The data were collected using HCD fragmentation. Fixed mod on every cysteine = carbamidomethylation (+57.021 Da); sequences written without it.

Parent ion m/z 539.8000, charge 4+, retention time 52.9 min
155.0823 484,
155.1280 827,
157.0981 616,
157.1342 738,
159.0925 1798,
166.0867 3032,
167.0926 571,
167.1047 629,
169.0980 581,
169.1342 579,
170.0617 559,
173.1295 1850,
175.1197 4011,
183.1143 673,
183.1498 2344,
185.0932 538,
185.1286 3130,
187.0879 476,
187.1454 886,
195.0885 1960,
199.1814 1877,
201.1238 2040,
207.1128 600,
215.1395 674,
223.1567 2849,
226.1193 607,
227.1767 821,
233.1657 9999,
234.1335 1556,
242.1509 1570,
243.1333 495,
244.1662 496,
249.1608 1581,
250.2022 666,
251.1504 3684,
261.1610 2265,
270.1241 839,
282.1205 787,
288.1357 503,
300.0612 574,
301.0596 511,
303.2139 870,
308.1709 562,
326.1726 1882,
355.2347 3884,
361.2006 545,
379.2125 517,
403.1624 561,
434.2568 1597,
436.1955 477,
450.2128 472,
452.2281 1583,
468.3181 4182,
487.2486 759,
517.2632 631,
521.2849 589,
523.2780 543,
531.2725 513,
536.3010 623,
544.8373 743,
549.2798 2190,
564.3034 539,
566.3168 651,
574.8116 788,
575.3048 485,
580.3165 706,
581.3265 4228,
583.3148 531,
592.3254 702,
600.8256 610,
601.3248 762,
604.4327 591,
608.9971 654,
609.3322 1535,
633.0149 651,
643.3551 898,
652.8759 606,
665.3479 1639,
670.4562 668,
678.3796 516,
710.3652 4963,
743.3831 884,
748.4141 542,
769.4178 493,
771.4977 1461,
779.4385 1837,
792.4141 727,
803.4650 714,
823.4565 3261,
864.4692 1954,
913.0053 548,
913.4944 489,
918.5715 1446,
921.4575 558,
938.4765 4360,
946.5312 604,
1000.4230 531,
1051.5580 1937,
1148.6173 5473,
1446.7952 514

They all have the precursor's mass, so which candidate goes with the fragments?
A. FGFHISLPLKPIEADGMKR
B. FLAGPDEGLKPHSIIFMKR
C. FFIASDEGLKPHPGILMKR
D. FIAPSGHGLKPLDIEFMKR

Result: D, FIAPSGHGLKPLDIEFMKR.

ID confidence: very strong, 99%
Fragment matches: 175.1197 -> y1; 233.1657 -> a2; 261.1610 -> b2; 282.1205 -> internal-SGH; 303.2139 -> y2; 308.1709 -> internal-HGL; 326.1726 -> internal-PLD; 434.2568 -> y3; 436.1955 -> internal-PSGHG; 549.2798 -> internal-PSGHGL; 564.3034 -> y4-NH3; 574.8116 -> y9^2; 581.3265 -> y4; 608.9971 -> y16^3; 710.3652 -> b7; 779.4385 -> b15-H2O^2; 823.4565 -> y6; 864.4692 -> y15^2; 913.0053 -> y16^2; 921.4575 -> y7-NH3; 938.4765 -> y7; 1051.5580 -> y8; 1148.6173 -> y9; 1446.7952 -> b14